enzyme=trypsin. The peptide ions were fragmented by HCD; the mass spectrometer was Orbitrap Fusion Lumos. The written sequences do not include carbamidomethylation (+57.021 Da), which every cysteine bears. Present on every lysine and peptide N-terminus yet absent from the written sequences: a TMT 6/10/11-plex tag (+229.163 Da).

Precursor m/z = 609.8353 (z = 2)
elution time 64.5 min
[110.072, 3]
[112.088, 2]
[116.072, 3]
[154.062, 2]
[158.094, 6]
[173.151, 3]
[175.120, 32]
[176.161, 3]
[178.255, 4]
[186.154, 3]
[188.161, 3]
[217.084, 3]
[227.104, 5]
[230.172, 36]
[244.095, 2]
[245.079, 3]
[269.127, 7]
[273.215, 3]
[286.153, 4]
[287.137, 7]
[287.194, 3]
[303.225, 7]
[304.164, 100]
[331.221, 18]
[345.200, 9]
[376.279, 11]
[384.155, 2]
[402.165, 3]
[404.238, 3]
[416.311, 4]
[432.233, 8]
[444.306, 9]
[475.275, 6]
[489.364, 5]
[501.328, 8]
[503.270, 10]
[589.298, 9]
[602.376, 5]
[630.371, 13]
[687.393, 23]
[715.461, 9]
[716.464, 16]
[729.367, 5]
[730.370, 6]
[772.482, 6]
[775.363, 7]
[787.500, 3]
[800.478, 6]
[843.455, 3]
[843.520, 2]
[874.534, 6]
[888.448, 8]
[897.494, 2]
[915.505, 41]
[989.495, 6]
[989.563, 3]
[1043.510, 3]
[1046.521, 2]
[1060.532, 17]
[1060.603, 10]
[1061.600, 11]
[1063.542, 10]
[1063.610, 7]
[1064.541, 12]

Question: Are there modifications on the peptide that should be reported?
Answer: Negative.

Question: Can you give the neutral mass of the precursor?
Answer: The neutral mass is 1217.656 Da, from (m/z − 1.00728) × 2.

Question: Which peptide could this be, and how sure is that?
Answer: {"TIGEGIDER": "99%"}

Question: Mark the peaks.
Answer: 112.088 imm. R-NH3; 158.094 y1-NH3; 175.120 y1; 217.084 internal-DE-CO; 230.172 intact tag; 244.095 internal-GEG; 245.079 internal-DE; 286.153 y2-H2O; 287.137 y2-NH3; 303.225 a1; 304.164 y2; 331.221 b1; 402.165 y3-NH3; 416.311 a2; 444.306 b2; 501.328 b3; 589.298 y5; 602.376 a4; 630.371 b4; 687.393 b5; 772.482 a6; 775.363 y7; 800.478 b6; 888.448 y8; 897.494 b7-H2O; 915.505 b7

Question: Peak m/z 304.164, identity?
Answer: m/z 304.164 is identified as y2, representing the last 2 residues (ER), charge 1+.

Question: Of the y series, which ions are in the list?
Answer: y1, y2, y5, y7 and y8.

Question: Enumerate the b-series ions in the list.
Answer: b1, b2, b3, b4, b5, b6 and b7.

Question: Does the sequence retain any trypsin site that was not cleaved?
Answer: No.